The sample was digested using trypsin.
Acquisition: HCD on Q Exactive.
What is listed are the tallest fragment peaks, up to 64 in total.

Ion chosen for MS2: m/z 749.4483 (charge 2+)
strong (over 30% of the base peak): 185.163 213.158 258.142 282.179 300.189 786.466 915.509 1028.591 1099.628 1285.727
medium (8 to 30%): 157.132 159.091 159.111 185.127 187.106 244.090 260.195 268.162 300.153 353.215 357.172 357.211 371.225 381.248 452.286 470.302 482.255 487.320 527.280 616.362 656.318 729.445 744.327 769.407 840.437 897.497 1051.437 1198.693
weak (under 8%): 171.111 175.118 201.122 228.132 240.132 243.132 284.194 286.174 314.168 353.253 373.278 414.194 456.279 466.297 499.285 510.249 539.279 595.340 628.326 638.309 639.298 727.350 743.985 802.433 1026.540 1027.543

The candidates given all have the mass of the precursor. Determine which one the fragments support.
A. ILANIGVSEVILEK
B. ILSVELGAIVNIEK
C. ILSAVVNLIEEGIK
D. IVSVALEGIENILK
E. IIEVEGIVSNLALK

Answer: D

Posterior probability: 0.99
Peak annotations: 157.132 [int AL-CO]; 159.111 [int VS-CO]; 171.111 [int VA]; 185.127 [int AL]; 185.163 [a2]; 187.106 [int VS]; 213.158 [b2]; 228.132 [int NI]; 240.132 [int SVA-H2O]; 243.132 [int LE]; 244.090 [int EN]; 258.142 [int SVA]; 260.195 [y2]; 268.162 [int VSV-H2O]; 282.179 [b3-H2O]; 284.194 [int VAL]; 286.174 [int VSV]; 300.153 [int LEG]; 300.189 [b3]; 314.168 [int ALE]; 357.172 [int IEN]; 357.211 [int VSVA]; 371.225 [int SVAL]; 373.278 [y3]; 381.248 [b4-H2O]; 414.194 [int GIEN]; 452.286 [b5-H2O]; 487.320 [y4]; 616.362 [y5]; 729.445 [y6]; 786.466 [y7]; 897.497 [y8-H2O]; 915.509 [y8]; 1028.591 [y9]; 1099.628 [y10]; 1198.693 [y11]; 1285.727 [y12]